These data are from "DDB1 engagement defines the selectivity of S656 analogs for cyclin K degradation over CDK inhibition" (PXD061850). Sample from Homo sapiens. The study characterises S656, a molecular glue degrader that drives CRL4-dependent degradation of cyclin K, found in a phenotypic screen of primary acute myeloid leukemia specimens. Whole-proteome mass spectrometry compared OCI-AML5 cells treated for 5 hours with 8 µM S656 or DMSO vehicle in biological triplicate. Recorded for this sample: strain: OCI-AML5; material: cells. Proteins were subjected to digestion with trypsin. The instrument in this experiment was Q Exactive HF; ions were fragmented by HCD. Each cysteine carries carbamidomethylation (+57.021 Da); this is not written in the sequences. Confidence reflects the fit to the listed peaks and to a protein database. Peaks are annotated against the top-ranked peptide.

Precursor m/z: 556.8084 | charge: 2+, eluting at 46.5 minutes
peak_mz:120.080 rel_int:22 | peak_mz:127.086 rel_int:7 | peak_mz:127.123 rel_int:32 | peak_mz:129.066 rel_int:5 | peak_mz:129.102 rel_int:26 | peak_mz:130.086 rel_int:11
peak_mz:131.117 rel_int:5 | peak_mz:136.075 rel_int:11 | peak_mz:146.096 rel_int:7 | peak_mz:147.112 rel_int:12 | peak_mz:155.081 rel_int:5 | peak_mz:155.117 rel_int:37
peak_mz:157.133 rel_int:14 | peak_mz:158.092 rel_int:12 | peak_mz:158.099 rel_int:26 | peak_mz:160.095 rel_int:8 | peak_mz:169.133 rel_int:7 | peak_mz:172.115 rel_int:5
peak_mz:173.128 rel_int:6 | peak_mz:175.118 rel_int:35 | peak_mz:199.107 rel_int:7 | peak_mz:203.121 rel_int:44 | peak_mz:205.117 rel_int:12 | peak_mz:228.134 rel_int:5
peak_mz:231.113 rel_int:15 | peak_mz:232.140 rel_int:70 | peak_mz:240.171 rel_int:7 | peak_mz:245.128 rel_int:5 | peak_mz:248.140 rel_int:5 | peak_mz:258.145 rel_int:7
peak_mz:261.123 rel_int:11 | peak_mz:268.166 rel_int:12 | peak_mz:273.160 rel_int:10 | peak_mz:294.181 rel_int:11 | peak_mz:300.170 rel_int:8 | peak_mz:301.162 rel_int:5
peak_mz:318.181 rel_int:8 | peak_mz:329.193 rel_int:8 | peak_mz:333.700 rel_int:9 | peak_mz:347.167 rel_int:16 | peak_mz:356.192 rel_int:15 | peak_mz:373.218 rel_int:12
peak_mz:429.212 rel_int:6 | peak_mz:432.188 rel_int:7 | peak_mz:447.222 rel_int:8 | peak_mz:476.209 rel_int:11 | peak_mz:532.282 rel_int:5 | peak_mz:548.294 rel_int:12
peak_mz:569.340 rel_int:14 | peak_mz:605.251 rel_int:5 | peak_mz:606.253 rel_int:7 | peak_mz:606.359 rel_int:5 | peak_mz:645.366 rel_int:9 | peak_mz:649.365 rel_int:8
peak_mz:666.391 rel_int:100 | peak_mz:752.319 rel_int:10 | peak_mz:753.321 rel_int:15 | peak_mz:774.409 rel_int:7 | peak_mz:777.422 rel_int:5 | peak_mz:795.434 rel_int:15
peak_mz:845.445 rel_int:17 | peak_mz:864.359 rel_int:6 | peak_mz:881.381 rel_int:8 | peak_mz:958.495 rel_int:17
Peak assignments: y1 +R 175.118; y3 +PT 373.218; y5 +PV 569.340; y6 +P 666.391; y6^2+ 333.700; y7 +E 795.434; y8 +Y 958.495; b1 +[Delta:H(2)C(2)]-K 155.117; b2 +Y 318.181; b3 +E 447.222; y1-NH3 158.092; y3-NH3 356.192; y4-NH3^2+ 228.134; y6-NH3 649.365; y7-H2O 777.422; b2-H2O 300.170; b3-H2O 429.212; a1 127.123; p-NH3^2+ 548.294; int PT 199.107; int PPV 294.181; imm(Y) 136.075
Proposed sequence: [Delta:H(2)C(2)]-KYEPPVPTR
Assignment confidence: 0.90
Precursor mass error: -0.3 ppm
Share of listed intensity explained: 43%
Bond coverage: 6 of 8
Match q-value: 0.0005
Source protein: 26S proteasome regulatory subunit 4 (PSMC1, P62191)
Location: 24-32
Protein's organism: Homo sapiens
Measured neutral mass: 1111.602 Da
Order not fixed by the main ion series: P5-V6, P7-T8